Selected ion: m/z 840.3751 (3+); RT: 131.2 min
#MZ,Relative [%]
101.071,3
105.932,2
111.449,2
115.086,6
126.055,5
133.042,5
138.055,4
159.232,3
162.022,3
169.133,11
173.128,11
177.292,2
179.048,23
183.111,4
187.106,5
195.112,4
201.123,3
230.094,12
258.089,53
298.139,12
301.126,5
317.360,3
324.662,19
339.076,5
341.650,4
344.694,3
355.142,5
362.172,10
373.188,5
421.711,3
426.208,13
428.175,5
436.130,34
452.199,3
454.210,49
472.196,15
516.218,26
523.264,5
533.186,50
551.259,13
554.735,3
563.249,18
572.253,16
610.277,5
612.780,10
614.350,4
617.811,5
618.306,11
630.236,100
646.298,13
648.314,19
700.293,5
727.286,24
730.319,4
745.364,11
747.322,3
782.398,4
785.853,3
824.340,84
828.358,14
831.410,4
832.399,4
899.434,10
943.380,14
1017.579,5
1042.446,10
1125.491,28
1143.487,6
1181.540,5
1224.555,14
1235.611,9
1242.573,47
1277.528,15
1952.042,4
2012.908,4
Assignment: HYTNPSQDVTVPC(cam)PVPPPPPC(cam)C(cam) (99%)
Calculated mass: 2518.1079 Da | Error: -1.8 ppm | Explained intensity: 79% | Observed mass: 2518.103 Da
Labelled peaks:
| m/z | ion |
|---|---|
| 179.048 | y1+ |
| 339.076 | y2+ |
| 436.130 | y3+ |
| 533.186 | y4+ |
| 630.236 | y5+ |
| 727.286 | y6+ |
| 824.340 | y7+ |
| 1277.528 | y11+ |
| 301.126 | b2+ |
| 516.218 | b4+ |
| 700.293 | b6+ |
| 828.358 | b7+ |
| 943.380 | b8+ |
| 472.196 | b8++ |
| 1042.446 | b9+ |
| 1143.487 | b10+ |
| 572.253 | b10++ |
| 1242.573 | b11+ |
| 298.139 | b5-H2O++ |
| 341.650 | b6-H2O++ |
| 1125.491 | b10-H2O+ |
| 563.249 | b10-H2O++ |
| 1224.555 | b11-H2O+ |
| 612.780 | b11-H2O++ |
| 173.128 | int(VT-CO) |
| 183.111 | int(VT-H2O) |
| 195.112 | int(PP) |
| 201.123 | int(VT) |
| 230.094 | int(PC(cam)-CO) |
| 258.089 | int(PC(cam)) |
| 355.142 | int(PC(cam)P) |
| 428.175 | int(PSQD) |
| 454.210 | int(VPC(cam)P) |
| 551.259 | int(PC(cam)PVP) |
| 646.298 | int(PPPPPC(cam)) |
| 648.314 | int(PC(cam)PVPP) |
| 101.071 | Imm-Q |
| 133.042 | Imm-C(cam) |

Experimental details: Taxon: Homo sapiens. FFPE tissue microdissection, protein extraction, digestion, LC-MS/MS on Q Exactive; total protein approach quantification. Sample details: material: colorectal tissue, microdissected cells (FFPE); clinical group: normal mucosa. The spectra were recorded with HCD fragmentation.